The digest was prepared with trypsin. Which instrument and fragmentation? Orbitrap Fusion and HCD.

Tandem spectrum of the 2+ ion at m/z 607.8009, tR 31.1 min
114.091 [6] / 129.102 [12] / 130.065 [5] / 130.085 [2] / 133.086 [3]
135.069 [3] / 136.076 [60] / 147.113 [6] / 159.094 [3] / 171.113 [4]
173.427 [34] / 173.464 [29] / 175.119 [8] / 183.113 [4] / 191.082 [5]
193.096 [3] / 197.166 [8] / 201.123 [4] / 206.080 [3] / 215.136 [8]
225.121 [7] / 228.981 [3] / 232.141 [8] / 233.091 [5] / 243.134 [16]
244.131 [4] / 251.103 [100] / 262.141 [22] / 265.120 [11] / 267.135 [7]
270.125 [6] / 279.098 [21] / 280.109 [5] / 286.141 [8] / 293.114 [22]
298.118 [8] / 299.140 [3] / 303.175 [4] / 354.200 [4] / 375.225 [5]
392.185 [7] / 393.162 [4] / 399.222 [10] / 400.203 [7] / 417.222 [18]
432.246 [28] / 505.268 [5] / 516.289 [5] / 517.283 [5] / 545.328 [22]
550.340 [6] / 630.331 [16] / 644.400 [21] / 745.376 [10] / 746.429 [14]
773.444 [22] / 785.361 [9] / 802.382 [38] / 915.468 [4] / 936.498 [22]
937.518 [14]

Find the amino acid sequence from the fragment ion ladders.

A neutral mass of 1213.587 Da follows from the precursor at m/z 607.8009 with charge 2+.

In the y series, reading runs from the C-terminus and begins at water plus a proton (19.018):
y1 147.113: +128.095 = K
y2 262.141: +115.028 = D
y3 375.225: +113.084 = L/I
y4 432.246: +57.021 = G
y5 545.328: +113.082 = L/I
y6 644.400: +99.072 = V
y7 773.444: +129.044 = E
y8 936.498: +163.054 = Y
Last y ion to MH+: 278.10 = a mass that would fit D + Y, or F + M

The steps fix [278.10 Da]YEVLGLDK, where a mass stands for residues that they leave open. Mass does not tell L from I, so L stands for either.

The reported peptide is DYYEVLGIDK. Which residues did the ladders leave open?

DY weighs 278.090, for the gap of 278.10.
Total: 1213.587 Da calculated, 1213.587 Da from the precursor.

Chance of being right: 99%
Identified fragments:
251.103,a2
136.076,Imm-Y
432.246,y4
936.498,y8
262.141,y2
773.444,y7
293.114,int YE
545.328,y5
279.098,b2
644.400,y6
129.102,y1-18
265.120,int YE-28
399.222,int EVLG
286.141,int GID
392.185,int YEV
147.113,y1
375.225,y3
505.268,int YEVL
171.113,int LG
244.131,y2-18
130.085,y1-17